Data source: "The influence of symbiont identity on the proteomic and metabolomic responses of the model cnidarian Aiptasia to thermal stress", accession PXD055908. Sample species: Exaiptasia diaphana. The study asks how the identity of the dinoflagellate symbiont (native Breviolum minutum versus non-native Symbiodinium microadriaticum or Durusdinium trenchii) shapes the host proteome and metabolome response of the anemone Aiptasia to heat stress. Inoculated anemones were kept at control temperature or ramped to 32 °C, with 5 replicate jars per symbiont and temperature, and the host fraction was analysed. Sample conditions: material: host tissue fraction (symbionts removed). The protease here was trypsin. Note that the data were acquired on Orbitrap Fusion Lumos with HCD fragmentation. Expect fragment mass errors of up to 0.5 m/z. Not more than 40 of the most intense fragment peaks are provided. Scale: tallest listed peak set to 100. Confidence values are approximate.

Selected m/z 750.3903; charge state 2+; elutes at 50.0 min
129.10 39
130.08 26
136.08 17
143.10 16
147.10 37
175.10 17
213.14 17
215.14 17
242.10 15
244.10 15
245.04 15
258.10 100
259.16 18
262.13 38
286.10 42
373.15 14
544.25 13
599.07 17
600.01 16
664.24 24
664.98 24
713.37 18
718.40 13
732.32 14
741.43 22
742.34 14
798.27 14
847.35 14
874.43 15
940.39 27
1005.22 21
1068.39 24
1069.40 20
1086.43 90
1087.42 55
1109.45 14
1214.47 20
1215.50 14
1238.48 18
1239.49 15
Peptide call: [+57.0215]-DLQPDRLTLEDK
Match confidence: 75%
Runners-up: D[+57.0215]LQPDRLTLEDK (confidence 15%)
Protein: ZP domain-containing protein (A0A913X4J0) | Residues: 50-61 | Species: Exaiptasia diaphana
Fragment assignments for the leading candidate: y1+ 147.10, y2+ 262.13, y6+ 718.40, y7+ 874.43, y9+ 1086.43, y10+ 1214.47, y11++ 664.24, b2+ 286.10, b9+ 1109.45, b10+ 1238.48, y1-H2O+ 129.10, y2-H2O+ 244.10, y3-H2O+ 373.15, y9-H2O+ 1068.39, a2+ 258.10, precursor-H2O++ 741.43, y9+ isotope 1087.42, y10+ isotope 1215.50, b10+ isotope 1239.49